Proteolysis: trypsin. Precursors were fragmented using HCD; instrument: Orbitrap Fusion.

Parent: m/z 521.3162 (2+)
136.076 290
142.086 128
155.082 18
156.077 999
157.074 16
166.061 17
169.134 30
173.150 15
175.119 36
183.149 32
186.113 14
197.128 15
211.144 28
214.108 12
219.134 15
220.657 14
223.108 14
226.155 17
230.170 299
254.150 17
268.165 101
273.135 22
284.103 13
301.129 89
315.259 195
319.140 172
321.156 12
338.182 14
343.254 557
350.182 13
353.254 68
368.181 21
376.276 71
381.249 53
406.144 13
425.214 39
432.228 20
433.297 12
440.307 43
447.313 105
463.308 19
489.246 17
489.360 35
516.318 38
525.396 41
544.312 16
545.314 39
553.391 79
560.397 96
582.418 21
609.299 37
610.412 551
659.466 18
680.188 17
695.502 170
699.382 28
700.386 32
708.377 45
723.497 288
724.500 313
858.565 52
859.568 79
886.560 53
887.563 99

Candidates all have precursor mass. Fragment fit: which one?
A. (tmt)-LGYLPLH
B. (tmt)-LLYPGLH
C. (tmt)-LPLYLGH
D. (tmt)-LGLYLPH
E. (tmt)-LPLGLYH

E
b and y ions matched: 4 for A, 4 for B, 7 for C, 4 for D and 11 for E.

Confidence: firm
Assignments:
* 156.077 = y_1
* 319.140 = y_2
* 432.228 = y_3
* 489.246 = y_4
* 699.382 = y_6
* 343.254 = b_1
* 440.307 = b_2
* 553.391 = b_3
* 610.412 = b_4
* 723.497 = b_5
* 886.560 = b_6
* 301.129 = y_2-18
* 315.259 = a_1
* 525.396 = a_3
* 582.418 = a_4
* 695.502 = a_5
* 858.565 = a_6
* 183.149 = int. PL-28
* 211.144 = int. PL
* 268.165 = int. PLG
* 381.249 = int. PLGL
* 544.312 = int. PLGLY
* 136.076 = immonium Y
* 230.170 = tag ion